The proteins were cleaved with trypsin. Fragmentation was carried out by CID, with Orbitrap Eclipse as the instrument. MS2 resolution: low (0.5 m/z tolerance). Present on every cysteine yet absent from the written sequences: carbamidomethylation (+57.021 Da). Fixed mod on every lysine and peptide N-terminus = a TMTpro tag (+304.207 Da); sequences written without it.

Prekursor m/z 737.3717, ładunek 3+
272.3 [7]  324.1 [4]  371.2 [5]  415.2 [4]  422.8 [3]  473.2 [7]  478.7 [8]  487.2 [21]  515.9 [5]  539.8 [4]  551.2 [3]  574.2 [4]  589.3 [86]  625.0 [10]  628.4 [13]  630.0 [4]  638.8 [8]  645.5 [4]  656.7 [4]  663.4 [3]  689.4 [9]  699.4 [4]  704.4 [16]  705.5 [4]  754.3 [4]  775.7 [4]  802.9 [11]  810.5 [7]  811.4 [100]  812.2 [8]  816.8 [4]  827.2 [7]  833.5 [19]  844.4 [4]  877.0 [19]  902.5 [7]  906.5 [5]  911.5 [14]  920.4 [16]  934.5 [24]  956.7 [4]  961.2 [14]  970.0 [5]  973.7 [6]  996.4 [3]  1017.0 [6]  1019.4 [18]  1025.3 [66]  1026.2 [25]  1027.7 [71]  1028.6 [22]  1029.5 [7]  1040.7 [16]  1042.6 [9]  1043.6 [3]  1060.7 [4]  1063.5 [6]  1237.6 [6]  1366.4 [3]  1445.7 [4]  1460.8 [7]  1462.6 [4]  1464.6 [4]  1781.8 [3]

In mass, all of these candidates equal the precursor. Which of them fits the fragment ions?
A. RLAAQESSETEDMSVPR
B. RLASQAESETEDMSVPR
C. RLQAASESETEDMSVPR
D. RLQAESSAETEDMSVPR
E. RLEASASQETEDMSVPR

Choice A, RLAAQESSETEDMSVPR.

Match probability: 0.99
Ions assigned: 272.3: y2 | 371.2: y3 | 589.3: y5 | 704.4: y6 | 833.5: y7 | 934.5: y8 | 1063.5: y9 | 1237.6: y11 | 645.5: b3 | 422.8: b5²⁺ | 973.7: b6 | 487.2: b6²⁺ | 1060.7: b7 | 638.8: b9²⁺ | 689.4: b10²⁺ | 811.4: b12²⁺ | 877.0: b13²⁺ | 920.4: b14²⁺ | 628.4: b3-NH3 | 956.7: b6-NH3 | 1042.6: b7-H2O | 630.0: b9-H2O²⁺ | 911.5: b14-H2O²⁺ | 961.2: b15-H2O²⁺ | 705.5: y6 13C